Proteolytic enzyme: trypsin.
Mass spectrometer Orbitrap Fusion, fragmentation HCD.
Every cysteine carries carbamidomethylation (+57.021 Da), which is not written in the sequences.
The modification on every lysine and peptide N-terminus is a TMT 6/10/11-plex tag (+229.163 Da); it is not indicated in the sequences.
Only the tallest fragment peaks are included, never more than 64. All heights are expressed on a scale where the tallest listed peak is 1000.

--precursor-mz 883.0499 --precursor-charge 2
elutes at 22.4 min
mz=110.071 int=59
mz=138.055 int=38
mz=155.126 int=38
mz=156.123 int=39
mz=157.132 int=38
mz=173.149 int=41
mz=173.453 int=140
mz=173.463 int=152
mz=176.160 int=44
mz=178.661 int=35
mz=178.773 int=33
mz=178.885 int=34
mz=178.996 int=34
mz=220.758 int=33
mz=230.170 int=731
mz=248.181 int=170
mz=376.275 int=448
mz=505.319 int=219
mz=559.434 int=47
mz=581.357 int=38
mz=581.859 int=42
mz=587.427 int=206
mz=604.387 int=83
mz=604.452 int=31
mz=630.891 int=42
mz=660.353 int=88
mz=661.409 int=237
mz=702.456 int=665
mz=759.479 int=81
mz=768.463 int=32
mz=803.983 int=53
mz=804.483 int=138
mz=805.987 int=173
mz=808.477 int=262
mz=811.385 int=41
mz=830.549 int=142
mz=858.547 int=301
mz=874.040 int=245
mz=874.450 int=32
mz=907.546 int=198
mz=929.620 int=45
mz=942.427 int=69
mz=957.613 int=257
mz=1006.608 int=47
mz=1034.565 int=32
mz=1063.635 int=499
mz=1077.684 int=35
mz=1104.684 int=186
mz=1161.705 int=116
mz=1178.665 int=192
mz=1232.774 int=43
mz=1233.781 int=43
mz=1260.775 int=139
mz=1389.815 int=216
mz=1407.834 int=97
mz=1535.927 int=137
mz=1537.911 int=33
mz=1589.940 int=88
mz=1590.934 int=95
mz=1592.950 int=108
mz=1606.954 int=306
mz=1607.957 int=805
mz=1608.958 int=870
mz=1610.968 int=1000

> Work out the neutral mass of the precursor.
The value is 1764.085 Da, the product of (m/z − 1.00728) and 2.

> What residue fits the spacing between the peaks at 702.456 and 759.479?
Gap of 57.023 observed, consistent with residue mass 57.021 for glycine (G).

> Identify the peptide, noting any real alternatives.
KDGVVFGVEK
How sure: 99%

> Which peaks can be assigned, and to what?
cleaved tag 230.170
y1 376.275
y2 505.319
a1 559.434
b7(2+) 581.357
b7(2+) 13C 581.859
b1 587.427
y3 604.387
b8(2+) 630.891
y4 661.409
b2 702.456
b3 759.479
y5 808.477
a4 830.549
b4 858.547
parent-H2O(2+) 874.040
y6 907.546
a5 929.620
b5 957.613
y7 1006.608
y8 1063.635
b6 1104.684
b7 1161.705
y9 1178.665
a8 1232.774
a8 13C 1233.781
b8 1260.775
b9 1389.815